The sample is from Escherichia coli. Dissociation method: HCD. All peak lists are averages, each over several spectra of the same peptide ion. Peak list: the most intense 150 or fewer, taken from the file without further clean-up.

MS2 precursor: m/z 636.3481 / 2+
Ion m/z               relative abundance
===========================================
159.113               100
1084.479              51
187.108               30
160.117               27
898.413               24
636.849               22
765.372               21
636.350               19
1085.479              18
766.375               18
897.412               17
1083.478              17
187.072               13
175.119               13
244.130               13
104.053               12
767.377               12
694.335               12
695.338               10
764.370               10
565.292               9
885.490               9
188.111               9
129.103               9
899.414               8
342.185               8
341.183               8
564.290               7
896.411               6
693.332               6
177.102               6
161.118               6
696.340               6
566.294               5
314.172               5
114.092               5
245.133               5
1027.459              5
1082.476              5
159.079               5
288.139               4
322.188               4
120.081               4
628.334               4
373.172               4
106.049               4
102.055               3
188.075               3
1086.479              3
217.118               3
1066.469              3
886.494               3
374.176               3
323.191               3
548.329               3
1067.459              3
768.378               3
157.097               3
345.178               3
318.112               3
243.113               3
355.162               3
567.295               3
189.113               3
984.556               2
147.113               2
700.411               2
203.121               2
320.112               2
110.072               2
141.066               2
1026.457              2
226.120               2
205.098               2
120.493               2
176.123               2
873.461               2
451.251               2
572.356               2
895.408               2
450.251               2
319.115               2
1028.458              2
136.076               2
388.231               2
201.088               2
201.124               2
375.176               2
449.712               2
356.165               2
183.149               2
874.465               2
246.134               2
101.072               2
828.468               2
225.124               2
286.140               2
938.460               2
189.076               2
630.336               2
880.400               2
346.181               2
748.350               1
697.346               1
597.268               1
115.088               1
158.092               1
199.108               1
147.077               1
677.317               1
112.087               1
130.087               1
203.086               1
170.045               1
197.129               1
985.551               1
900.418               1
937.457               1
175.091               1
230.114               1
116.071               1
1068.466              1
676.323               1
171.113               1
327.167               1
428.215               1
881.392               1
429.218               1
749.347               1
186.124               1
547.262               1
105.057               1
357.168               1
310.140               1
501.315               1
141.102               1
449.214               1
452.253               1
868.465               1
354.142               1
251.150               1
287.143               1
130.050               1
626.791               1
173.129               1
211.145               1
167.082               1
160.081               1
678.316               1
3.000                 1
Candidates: {"GVMVGQQAIVNR": 0.90}
Mods: none; Calculated mass: 1270.6816 Da; Explained intensity: 14%; Residues the ladder does not order: G1-V2, V10-N11
Peak assignments: 175.119 y1, 388.231 y3, 501.315 y4, 572.356 y5, 700.411 y6, 828.468 y7, 885.490 y8, 984.556 y9, 157.097 b2, 288.139 b3, 158.092 y1-NH3, 868.465 y8-NH3, 129.103 a2, 636.350 precursor^2+, 101.072 imm Q, 104.053 imm M, 112.087 imm R-NH3, 105.057 imm M 13C, 176.123 y1 13C, 636.849 precursor^2+ 13C, 886.494 y8 13C, 985.551 y9 13C